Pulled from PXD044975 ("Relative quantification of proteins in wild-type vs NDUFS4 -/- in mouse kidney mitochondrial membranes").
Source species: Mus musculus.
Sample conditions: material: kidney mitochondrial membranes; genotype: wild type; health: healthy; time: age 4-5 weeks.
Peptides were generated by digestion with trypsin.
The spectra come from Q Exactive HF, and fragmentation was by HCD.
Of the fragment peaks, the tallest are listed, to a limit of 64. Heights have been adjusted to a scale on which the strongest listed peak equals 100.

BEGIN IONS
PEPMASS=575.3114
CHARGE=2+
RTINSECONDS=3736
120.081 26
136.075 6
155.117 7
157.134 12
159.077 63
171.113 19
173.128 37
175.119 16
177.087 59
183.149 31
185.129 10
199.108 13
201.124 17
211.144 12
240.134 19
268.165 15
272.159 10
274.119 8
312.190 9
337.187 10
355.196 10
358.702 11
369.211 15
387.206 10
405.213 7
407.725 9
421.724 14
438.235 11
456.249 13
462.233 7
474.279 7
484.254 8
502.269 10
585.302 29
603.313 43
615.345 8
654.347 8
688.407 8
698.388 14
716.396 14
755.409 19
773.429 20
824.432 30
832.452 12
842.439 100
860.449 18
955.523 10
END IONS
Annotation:
- immonium F, 120.081
- LA-CO internal, 157.134
- y_2-H2O, 159.077
- a_2, 171.113
- SL-CO internal, 173.128
- y_2, 177.087
- PI-CO internal, 183.149
- LA internal, 185.129
- b_2, 199.108
- SL internal, 201.124
- PI internal, 211.144
- PIG internal, 268.165
- y_3-H2O, 272.159
- b_3, 312.190
- PIGS internal, 355.196
- b_4, 369.211
- IGSF internal, 405.213
- b_5-H2O, 438.235
- b_5, 456.249
- PIGSF internal, 502.269
- b_6-H2O, 585.302
- b_6, 603.313
- PIGSFL internal, 615.345
- a_7, 688.407
- b_7-H2O, 698.388
- b_7, 716.396
- b_8-H2O, 755.409
- a_9, 832.452
- b_9-H2O, 842.439
- b_9, 860.449
- b_10-H2O, 955.523
Peptide candidates:
* TPIGSFLGSLAS, 99%
Elemental formula: C52H84N12O17 | Calculated monoisotopic mass: 1148.6077 Da | Matched intensity: 78% | Backbone bonds with an ion: 8 of 11 | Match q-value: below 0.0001 | Termini: one end was not made by the enzyme | Residues whose order the peaks leave open: T1-P2, G8-S9, A11-S12